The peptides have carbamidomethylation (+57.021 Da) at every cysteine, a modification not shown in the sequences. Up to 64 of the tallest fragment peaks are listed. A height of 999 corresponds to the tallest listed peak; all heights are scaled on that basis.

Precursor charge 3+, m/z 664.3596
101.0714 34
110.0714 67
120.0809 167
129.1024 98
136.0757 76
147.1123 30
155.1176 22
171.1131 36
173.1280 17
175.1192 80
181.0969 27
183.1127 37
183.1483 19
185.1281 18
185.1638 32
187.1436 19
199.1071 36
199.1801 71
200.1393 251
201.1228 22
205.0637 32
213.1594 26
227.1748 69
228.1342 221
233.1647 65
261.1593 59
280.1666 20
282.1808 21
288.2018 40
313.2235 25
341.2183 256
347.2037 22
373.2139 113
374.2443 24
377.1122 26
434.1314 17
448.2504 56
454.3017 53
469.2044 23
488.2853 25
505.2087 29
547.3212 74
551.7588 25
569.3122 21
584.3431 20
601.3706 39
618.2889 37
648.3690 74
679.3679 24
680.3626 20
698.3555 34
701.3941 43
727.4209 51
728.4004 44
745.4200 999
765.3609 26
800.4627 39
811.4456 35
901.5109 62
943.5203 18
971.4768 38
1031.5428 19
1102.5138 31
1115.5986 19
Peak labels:
y1+	175.1192
y3+	347.2037
y4+	448.2504
y5+	547.3212
y6+	648.3690
y7+	745.4200
y7++	373.2139
y9+	901.5109
b2+	228.1342
b3+	341.2183
b4+	454.3017
b5+	601.3706
b9+	943.5203
y7-NH3+	728.4004
b5-NH3+	584.3431
a2+	200.1393
a3+	313.2235
int LG	171.1131
int TV-CO	173.1280
int PT-H2O	181.0969
int TV-H2O	183.1127
int PT	199.1071
int LI-CO	199.1801
int TV	201.1228
int GM(ox)	205.0637
int LI	227.1748
int IF-CO	233.1647
int IF	261.1593
int IIF	374.2443
int GDGM(ox)	377.1122
immonium F	120.0809
Sequence: NLIIFLGDGM(ox)GVPTVTATR
Estimated confidence: high
Next best: none
Mass error: +0.6 ppm; Matched intensity: 74%; Cleavages seen: 12 of 18; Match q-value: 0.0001; Measured neutral mass: 1990.057 Da; Stretches of unproven order: N1-L2, L6-G9, G11-V12, A17-T18

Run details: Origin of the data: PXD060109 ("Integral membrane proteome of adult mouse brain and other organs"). Species: Mus musculus. The sample: genotype: wild type; material: intestine; extract: integral membrane fraction (carbonate-extracted); time: adult. Protein cleavage by trypsin.